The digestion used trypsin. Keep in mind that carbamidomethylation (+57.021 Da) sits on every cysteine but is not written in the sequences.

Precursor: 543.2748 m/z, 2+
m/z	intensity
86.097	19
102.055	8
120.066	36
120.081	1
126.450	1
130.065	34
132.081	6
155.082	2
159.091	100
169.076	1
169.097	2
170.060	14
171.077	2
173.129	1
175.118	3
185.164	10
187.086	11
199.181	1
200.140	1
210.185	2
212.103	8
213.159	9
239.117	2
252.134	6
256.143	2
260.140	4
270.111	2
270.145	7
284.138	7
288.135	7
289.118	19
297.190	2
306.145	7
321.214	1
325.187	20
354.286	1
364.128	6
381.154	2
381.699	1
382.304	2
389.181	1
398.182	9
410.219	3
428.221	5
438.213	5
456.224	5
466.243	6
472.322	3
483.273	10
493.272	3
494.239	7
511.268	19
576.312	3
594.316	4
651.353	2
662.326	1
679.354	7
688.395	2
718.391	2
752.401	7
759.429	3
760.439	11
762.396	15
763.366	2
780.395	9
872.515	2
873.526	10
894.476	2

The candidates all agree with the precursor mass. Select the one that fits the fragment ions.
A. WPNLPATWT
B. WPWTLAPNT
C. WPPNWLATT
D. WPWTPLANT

Choice A (WPNLPATWT). Count of matched b and y ions: 7 for A, 2 for B, 2 for C and 2 for D.

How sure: 0.99
Fragment ions:
- y(1), 120.066
- y(2), 306.145
- b(2), 284.138
- b(3), 398.182
- b(4), 511.268
- b(6), 679.354
- b(7), 780.395
- y(1)-H2O, 102.055
- y(2)-H2O, 288.135
- y(3)-H2O, 389.181
- b(3)-NH3, 381.154
- b(4)-NH3, 494.239
- b(6)-NH3, 662.326
- b(7)-H2O, 762.396
- b(7)-NH3, 763.366
- a(2), 256.143
- a(4), 483.273
- internal-PA, 169.097
- internal-PN, 212.103
- internal-PAT-H2O, 252.134
- internal-PAT, 270.145
- internal-PNL, 325.187
- internal-PATW, 456.224
- immonium L/I, 86.097
- immonium W, 159.091